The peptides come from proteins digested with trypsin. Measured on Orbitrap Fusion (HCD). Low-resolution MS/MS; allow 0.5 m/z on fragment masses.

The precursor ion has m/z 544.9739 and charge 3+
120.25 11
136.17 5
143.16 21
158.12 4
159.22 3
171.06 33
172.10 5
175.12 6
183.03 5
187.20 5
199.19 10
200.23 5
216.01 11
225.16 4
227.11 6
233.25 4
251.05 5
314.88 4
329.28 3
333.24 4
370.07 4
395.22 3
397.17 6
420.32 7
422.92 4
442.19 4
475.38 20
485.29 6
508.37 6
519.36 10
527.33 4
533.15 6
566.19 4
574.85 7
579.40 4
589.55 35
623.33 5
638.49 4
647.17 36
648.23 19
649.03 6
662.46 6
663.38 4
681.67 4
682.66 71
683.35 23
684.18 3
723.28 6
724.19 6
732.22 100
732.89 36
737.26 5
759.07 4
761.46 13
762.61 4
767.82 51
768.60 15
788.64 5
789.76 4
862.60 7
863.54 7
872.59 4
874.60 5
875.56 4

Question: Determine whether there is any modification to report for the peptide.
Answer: None to report.

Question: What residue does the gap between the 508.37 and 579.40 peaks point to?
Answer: Here the gap is 71.03, a match for alanine (A) with its residue mass of 71.04.

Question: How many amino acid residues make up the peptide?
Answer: Its length is 15 residues.

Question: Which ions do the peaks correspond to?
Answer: 175.12 = y1; 395.22 = y3; 508.37 = y4; 579.40 = y5; 475.38 = y8^2; 589.55 = y10^2; 647.17 = y11^2; 682.66 = y12^2; 732.22 = y13^2; 767.82 = y14^2; 171.06 = b2; 143.16 = a2; 136.17 = imm(Y)

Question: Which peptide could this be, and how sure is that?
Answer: VAVADLDRLTAIYGR, 99%

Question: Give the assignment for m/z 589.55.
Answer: What appears at m/z 589.55 is y10^2, namely the last 10 residues (LDRLTAIYGR), charge 2+.

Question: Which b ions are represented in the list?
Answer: b2.

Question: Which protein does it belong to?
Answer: Succinyl-diaminopimelate desuccinylase (dapE, A9W376), residues 365 to 379.